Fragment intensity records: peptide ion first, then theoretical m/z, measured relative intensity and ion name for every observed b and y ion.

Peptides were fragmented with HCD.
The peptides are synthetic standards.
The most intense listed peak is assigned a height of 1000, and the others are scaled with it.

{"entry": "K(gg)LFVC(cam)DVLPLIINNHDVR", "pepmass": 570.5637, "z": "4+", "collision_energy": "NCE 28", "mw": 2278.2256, "peaks": [[175.1190,10,"y1"],[274.1874,140,"y2"],[356.2292,30,"b2"],[397.5595,260,"y10^3+"],[434.2252,20,"y7^2+"],[435.2542,40,"y11^3+"],[439.2155,60,"b6^2+"],[488.7497,60,"b7^2+"],[490.7672,110,"y8^2+"],[503.2976,40,"b3"],[526.2732,10,"y4"],[547.3093,70,"y9^2+"],[595.8356,1000,"y10^2+"],[602.3660,70,"b4"],[640.3162,20,"y5"],[652.3777,160,"y11^2+"],[701.9119,10,"y12^2+"],[754.3591,80,"y6"],[759.4254,20,"y13^2+"],[762.3967,20,"b5"],[839.4407,10,"y14^2+"],[867.4431,100,"y7"],[877.4236,190,"b6"],[976.4921,260,"b7"],[980.5272,60,"y8"],[1089.5762,50,"b8"],[1093.6113,10,"y9"],[1190.6641,10,"y10"]]}

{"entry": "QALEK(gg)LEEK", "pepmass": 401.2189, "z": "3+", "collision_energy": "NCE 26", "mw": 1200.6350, "peaks": [[147.1128,330,"y1"],[200.1030,100,"b2"],[259.6447,50,"y4^2+"],[276.1554,530,"y2"],[313.1870,50,"b3"],[380.7136,160,"y5^2+"],[405.1980,460,"y3"],[442.2296,70,"b4"],[445.2349,50,"y6^2+"],[501.7769,130,"y7^2+"],[518.2820,1000,"y4"],[537.2955,30,"y8^2+"],[760.4199,160,"y5"],[889.4625,130,"y6"]]}

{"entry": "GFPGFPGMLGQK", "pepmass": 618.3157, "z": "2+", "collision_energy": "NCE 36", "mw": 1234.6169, "peaks": [[147.1128,60,"y1"],[205.0972,30,"b2"],[275.1714,20,"y2"],[302.1499,210,"b3"],[332.1928,160,"y3"],[359.1714,40,"b4"],[365.6995,130,"y7^2+"],[439.2336,30,"y8^2+"],[445.2769,120,"y4"],[516.2708,80,"y10^2+"],[576.3174,50,"y5"],[603.2925,20,"b6"],[633.3389,120,"y6"],[730.3916,1000,"y7"],[877.4600,100,"y8"],[934.4815,230,"y9"],[1031.5343,80,"y10"]]}